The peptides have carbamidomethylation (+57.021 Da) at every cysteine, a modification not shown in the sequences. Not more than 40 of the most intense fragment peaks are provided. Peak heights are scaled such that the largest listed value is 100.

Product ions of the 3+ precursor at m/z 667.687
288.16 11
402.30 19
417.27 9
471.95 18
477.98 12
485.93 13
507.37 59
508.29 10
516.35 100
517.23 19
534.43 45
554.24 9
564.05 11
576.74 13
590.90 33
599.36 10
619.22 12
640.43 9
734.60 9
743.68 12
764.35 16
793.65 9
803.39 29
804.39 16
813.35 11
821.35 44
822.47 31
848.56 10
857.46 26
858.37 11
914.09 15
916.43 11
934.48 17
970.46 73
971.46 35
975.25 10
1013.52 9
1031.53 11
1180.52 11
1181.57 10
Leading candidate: LSQHLYDLPLGTM(+15.99)VEIR, firm, 99%
PTMs: oxidation on M13
Bonds covered: 8 of 16
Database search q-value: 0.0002
Source protein: NADH-cytochrome b5 reductase (TCDM_12526, V5AQN7)
Position in protein: 128-144
Peak annotations:
288.16 11 y2
402.30 19 ?
417.27 9 y3
471.95 18 ?
477.98 12 ?
485.93 13 b8^2+
507.37 59 y9-H2O^2+
508.29 10 ?
516.35 100 y4 or y9^2+
517.23 19 ?
534.43 45 b9^2+
554.24 9 ?
564.05 11 ?
576.74 13 ?
590.90 33 b10^2+
599.36 10 ?
619.22 12 b11^2+
640.43 9 ?
734.60 9 ?
743.68 12 b13^2+
764.35 16 y6
793.65 9 ?
803.39 29 y7-H2O
804.39 16 ?
813.35 11 ?
821.35 44 y7
822.47 31 ?
848.56 10 b15-H2O^2+
857.46 26 b7 or b15^2+
858.37 11 ?
914.09 15 b16^2+
916.43 11 y8-H2O
934.48 17 y8
970.46 73 b8
971.46 35 b8 isotope
975.25 10 ?
1013.52 9 y9-H2O
1031.53 11 y9
1180.52 11 b10
1181.57 10 b10 isotope

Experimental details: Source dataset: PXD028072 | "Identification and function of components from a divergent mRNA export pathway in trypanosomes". The sample material stems from Trypanosoma cruzi Dm28c. Recorded for this sample: strain: Dm28c; genotype: wild type. Enzymatic digestion was performed using trypsin. Which instrument? LTQ Orbitrap XL ETD. Expect fragment mass errors of up to 0.5 m/z.